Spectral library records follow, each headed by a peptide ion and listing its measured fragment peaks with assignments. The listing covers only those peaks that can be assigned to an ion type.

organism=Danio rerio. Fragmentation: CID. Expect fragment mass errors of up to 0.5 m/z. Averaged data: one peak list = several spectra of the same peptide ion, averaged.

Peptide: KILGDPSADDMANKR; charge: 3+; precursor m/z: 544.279
#1 [367.8 14] = y6++
#2 [488.2 10] = y4
#3 [506.8 15] = b10++
#4 [509.2 8] = b5-H2O
#5 [510.2 9] = b5-NH3
#6 [527.4 33] = b5
#7 [538.6 50] = precursor-H2O+++
#8 [552.8 100] = y10++
#9 [619.4 12] = y5
#10 [639.2 16] = y12++
#11 [693.4 5] = b7-H2O
#12 [695.4 71] = y13++
#13 [734.4 13] = y6
#14 [735.4 5] = y6 iso1
#15 [751.8 70] = y14++
#16 [849.4 5] = y7
#17 [1104.6 8] = y10
#18 [1105.6 5] = y10 iso1
Match confidence: very high

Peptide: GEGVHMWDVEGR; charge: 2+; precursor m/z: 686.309
#1 [315.2 26] = a4
#2 [361.2 19] = y3
#3 [460.2 70] = y4
#4 [480.2 48] = b5
#5 [481.2 16] = b5 iso1
#6 [515.2 41] = y8++
#7 [557.2 27] = y5-H2O
#8 [575.4 34] = y5
#9 [593.2 54] = b6-H2O or y10++
#10 [611.2 49] = b6
#11 [612.2 17] = b6 iso1
#12 [677.2 49] = precursor-H2O++
#13 [761.4 100] = y6
#14 [762.4 56] = y6 iso1
#15 [797.2 29] = b7
#16 [892.4 76] = y7
#17 [893.4 32] = y7 iso1
#18 [912.4 50] = b8
#19 [913.4 31] = b8 iso1
#20 [1029.4 38] = y8
#21 [1030.4 25] = y8 iso1
#22 [1140.6 27] = b10
#23 [1141.6 20] = b10 iso1
Match confidence: very high

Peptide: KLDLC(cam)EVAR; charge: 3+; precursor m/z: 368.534
#1 [246.0 66] = y2
#2 [315.6 80] = b5++
#3 [317.6 20] = y5++
#4 [345.2 84] = y3
#5 [357.2 14] = b3
#6 [380.2 37] = b6++
#7 [429.6 30] = b7++
#8 [431.8 9] = y7++
#9 [456.2 17] = b8-H2O++ or y4-H2O
#10 [470.2 34] = b4
#11 [471.2 11] = b4 iso1
#12 [474.2 100] = y4
#13 [475.2 18] = y4 iso1
#14 [630.4 16] = b5
#15 [631.4 6] = b5 iso1
#16 [759.4 16] = b6
#17 [760.4 10] = b6 iso1
Match confidence: very high

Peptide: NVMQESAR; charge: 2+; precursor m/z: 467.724
#1 [186.0 28] = a2
#2 [214.0 19] = b2
#3 [328.2 3] = b3-NH3
#4 [333.2 6] = y3
#5 [345.2 10] = b3
#6 [361.2 5] = y6++
#7 [410.8 2] = y7++
#8 [458.8 9] = precursor-H2O++
#9 [462.2 12] = y4
#10 [463.2 3] = y4 iso1
#11 [590.4 25] = y5
#12 [591.4 9] = y5 iso1
#13 [602.4 2] = b5
#14 [721.4 100] = y6
#15 [722.4 39] = y6 iso1
Match confidence: very high

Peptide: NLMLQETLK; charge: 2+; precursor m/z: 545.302
#1 [260.2 9] = y2
#2 [342.2 10] = b3-NH3
#3 [359.2 28] = b3
#4 [472.4 18] = b4 or y4-H2O
#5 [490.4 24] = y4
#6 [536.4 35] = precursor-H2O++
#7 [600.4 19] = b5
#8 [618.4 40] = y5
#9 [619.4 9] = y5 iso1
#10 [731.6 73] = y6
#11 [862.6 100] = y7
#12 [863.4 39] = y7 iso1
#13 [926.6 6] = b8-NH3
#14 [975.6 6] = y8
Match confidence: very high